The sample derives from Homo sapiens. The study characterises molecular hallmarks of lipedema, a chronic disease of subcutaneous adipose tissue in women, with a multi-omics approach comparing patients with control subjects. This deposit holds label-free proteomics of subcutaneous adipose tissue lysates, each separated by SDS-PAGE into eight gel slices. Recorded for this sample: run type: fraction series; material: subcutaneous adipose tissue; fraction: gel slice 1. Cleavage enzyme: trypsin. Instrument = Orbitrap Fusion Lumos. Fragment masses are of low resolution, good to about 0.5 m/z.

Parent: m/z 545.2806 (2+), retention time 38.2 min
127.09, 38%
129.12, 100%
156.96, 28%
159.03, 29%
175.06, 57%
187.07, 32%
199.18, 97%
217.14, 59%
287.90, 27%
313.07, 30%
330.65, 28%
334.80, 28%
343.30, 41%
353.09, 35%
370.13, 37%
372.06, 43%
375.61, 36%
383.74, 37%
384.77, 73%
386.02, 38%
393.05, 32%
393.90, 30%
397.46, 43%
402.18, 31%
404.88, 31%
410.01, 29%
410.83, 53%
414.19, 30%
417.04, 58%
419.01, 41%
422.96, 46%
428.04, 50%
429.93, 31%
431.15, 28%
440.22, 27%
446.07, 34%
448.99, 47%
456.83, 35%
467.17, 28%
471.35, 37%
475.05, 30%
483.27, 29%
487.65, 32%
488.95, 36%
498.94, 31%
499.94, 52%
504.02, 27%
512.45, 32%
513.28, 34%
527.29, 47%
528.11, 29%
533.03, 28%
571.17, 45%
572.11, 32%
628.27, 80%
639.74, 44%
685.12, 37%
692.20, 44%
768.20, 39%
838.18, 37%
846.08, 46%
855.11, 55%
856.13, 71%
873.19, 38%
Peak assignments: 217.14 -> y2, 372.06 -> b3, 483.27 -> b4-NH3, 571.17 -> b5, 685.12 -> b6, 873.19 -> b8
Putative peptide: KENQANTSVV (98%)
PTMs: none | Calculated monoisotopic mass: 1088.5462 Da | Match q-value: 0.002 | Residues whose order the peaks leave open: K1-N3, Q4-A5, T7-S8